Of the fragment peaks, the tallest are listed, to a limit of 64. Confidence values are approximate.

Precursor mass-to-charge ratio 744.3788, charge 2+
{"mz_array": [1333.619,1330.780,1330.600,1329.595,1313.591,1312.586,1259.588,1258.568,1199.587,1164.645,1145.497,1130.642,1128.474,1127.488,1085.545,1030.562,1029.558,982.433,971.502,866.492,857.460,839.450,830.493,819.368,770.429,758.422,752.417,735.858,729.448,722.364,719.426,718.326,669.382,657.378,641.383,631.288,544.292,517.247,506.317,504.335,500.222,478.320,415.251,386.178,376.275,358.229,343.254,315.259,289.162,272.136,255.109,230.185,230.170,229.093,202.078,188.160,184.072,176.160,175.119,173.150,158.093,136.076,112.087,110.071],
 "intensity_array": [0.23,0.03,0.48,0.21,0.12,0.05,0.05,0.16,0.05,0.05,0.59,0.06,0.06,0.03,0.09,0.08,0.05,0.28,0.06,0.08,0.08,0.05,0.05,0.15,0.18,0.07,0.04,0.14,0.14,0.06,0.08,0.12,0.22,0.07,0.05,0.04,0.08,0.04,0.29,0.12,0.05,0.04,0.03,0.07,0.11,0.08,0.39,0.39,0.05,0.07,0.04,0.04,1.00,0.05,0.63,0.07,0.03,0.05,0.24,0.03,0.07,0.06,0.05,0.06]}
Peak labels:
| m/z | ion |
|---|---|
| 112.087 | immonium R-NH3 |
| 136.076 | immonium Y |
| 158.093 | y1-NH3 |
| 175.119 | y1 |
| 229.093 | internal NN |
| 230.170 | intact tag |
| 272.136 | y2-NH3 |
| 289.162 | y2 |
| 315.259 | a1 |
| 343.254 | b1 |
| 386.178 | y3-NH3 |
| 478.320 | a2 |
| 500.222 | y4-NH3 |
| 506.317 | b2 |
| 517.247 | y4 |
| 631.288 | y5 |
| 641.383 | a3 |
| 669.382 | b3 |
| 718.326 | y6 |
| 735.858 | p-NH3++ |
| 752.417 | b4-H2O |
| 770.429 | b4 |
| 819.368 | y7 |
| 839.450 | b5-H2O |
| 857.460 | b5 |
| 971.502 | b6 |
| 982.433 | y8 |
| 1085.545 | b7 |
| 1127.488 | y9-H2O |
| 1128.474 | y9-NH3 |
| 1145.497 | y9 |
| 1199.587 | b8 |
Suggested sequence: [+229.1629]-IYYTSNNNNR - high, 99%
Molecular formula: C61[13C]4H99N18[15N]O21; Calculated monoisotopic mass: 1486.7367 Da; Bonds covered: 9 of 9; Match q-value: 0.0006; Observed mass: 1486.743 Da

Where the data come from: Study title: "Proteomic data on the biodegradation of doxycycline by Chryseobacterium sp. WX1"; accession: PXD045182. Derived from Chryseobacterium sp. P567. A doxycycline-degrading bacterium, Chryseobacterium sp. WX1, was studied to understand the molecular basis of doxycycline degradation. Cells were grown in triplicate in degradation medium with or without doxycycline (50 mg/L) for 24 h, and proteomes were compared by TMT-labelled quantitative proteomics, with the pooled TMT sample fractionated into 14 runs. Sample conditions: strain: WX1; material: cells; time: 24 h; medium: doxycycline degradation medium. Cleavage enzyme: trypsin. The fragmentation method was HCD, and the measurements were made on Orbitrap Exploris 480.